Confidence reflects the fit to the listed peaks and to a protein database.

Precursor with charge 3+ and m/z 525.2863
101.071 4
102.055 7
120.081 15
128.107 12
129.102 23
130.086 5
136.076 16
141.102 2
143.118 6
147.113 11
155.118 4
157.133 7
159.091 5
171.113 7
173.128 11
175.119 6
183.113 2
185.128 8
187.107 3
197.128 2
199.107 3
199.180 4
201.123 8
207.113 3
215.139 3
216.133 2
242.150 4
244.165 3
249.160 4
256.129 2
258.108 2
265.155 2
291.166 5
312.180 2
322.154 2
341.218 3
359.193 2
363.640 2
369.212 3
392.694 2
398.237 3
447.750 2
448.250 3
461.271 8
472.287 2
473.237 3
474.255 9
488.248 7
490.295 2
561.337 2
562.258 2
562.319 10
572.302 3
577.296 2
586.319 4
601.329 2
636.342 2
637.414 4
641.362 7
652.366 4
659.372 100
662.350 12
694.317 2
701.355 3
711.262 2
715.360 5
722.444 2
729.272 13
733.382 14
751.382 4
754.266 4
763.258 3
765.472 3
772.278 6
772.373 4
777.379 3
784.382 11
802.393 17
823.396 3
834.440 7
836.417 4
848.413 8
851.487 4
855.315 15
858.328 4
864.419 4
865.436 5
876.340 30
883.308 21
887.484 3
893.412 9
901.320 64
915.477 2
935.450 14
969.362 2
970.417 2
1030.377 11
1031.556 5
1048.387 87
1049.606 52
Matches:
1) SKQELESIPTGIGSK | high, 99%
Modifications: none | Chemical formula: C67H116N18O25 | Monoisotopic mass: 1572.8359 Da | Cleavages seen: 10 of 14 | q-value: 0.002 | Order not fixed by the main ion series: S1-K2, Q3-E4, G11-I12, G13-S14
What each peak is: 659.37 (y7), 129.10 (y1-H2O), 802.39 (b7), 784.38 (b7-H2O), 147.11 (y1), 562.32 (y6), 461.27 (y5), 641.36 (y7-H2O), 102.06 (imm E), 291.17 (y3), 130.09 (y1-NH3), 715.36 (b6), 101.07 (imm Q), 586.32 (b5), 199.11 (b2-NH3), 473.24 (b4), 369.21 (IPTG internal), 887.48 (a8), 256.13 (PTG internal), 915.48 (b8), 392.69 (b7-H2O²⁺), 216.13 (b2)

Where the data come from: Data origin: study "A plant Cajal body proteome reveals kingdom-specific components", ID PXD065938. This sample is of Nicotiana benthamiana origin. Recorded for this sample: material: leaf nuclear fractions and isolated Cajal bodies; extract: fluorescence-activated sorted nuclei and particles, crosslink reversed; method: label-free, Orbitrap Exploris 480, top20 HCD; pooled peak list. Digestion: trypsin. Multiply charged fragments may be listed at their singly charged m/z, since the data were charge-deconvoluted.